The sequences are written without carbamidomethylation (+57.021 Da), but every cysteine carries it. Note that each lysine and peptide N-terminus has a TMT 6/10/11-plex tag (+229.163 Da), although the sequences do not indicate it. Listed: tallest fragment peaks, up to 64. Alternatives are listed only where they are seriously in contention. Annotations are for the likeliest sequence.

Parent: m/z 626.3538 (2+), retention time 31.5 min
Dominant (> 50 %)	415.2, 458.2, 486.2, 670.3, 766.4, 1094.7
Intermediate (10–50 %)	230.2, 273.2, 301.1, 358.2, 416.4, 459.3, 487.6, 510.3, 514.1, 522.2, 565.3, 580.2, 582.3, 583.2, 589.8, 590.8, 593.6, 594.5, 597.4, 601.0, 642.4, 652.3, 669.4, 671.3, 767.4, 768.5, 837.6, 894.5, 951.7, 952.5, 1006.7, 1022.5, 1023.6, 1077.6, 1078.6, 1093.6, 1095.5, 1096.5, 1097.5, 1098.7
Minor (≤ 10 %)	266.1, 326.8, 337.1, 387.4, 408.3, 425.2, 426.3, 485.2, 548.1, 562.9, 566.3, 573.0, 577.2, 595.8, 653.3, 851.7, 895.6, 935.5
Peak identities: 485.2 -> y5 | 582.3 -> y6 +P | 669.4 -> y7 +S | 766.4 -> y8 +P | 894.5 -> y10 +GA | 951.7 -> y11 +G | 301.1 -> b1 +A | 358.2 -> b2 +G | 415.2 -> b3 +G | 486.2 -> b4 +A | 670.3 -> b6 +PS | 935.5 -> b9 +PPA | 1077.6 -> b11 +AA | 273.2 -> a1 | 387.4 -> a3 | 458.2 -> a4 | 642.4 -> a6 | 565.3 -> b5-18 or y6-17 | 652.3 -> b6-18 or y7-17 | 416.4 -> b3 M+1 | 671.3 -> b6 M+1 | 895.6 -> y10 M+1 | 952.5 -> y11 M+1 | 1078.6 -> b11 M+1
Top hit: AGGAPSPPAAAR [0.99]
Modified residues: only the fixed ones; Chemical formula: C51[13C]4H91N16[15N]O16; Matched intensity: 54%; Protein match: Helicase-associated domain-containing protein (PECAL_6P04210, A0A8J2SWG9); Position in protein: 51-62; Taxon: Pelagomonas calceolata; Order not fixed by the main ion series: P8-A9

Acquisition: Sample organism: Pelagomonas calceolata. Conditions of this sample: strain: CCMP1756; material: cells; medium: Aquil synthetic seawater; mixed conditions: iron replete, deplete and resupply at high and low light, day and night, plus pooled reference; fraction: 4. The digestion used trypsin. Setup: LTQ Orbitrap Velos, CID. Fragment tolerance: 0.5 m/z.